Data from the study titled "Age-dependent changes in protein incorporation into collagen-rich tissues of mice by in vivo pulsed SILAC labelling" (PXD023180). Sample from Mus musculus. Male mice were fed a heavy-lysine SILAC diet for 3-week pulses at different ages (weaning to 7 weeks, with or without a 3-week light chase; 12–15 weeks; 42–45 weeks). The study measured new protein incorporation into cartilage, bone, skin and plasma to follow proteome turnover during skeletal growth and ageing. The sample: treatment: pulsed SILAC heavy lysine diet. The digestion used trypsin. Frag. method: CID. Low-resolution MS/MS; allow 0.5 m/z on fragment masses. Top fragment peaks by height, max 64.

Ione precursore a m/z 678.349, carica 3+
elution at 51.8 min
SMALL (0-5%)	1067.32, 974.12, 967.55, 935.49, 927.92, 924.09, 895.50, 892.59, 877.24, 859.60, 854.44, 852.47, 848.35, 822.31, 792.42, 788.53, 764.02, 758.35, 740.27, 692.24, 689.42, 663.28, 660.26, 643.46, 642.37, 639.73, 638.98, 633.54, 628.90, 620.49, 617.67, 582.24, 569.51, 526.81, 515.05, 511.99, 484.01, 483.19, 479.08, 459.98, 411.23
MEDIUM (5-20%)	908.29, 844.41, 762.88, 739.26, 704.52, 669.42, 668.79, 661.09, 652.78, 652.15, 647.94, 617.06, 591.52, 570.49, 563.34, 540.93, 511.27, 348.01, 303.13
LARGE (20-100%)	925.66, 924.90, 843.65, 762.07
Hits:
1) ALYYDLITNPDIHSTYK(+6) (prob. 99%)
Modified residues: a heavy SILAC label on K17 | Monoisotopic mass: 2032.0249 Da | Explained intensity: 42% | Taxon: Mus musculus | Neutral mass: 2032.025 Da
Assigned peaks: y15^2 at 924.90; y14^2 at 843.65; y13^2 at 762.07; y9^2 at 540.93; y11^2 at 647.94; y15^3 at 617.06; y12^2 at 704.52; b3 at 348.01; b4 at 511.27; b6 at 739.26; b6 13C at 740.27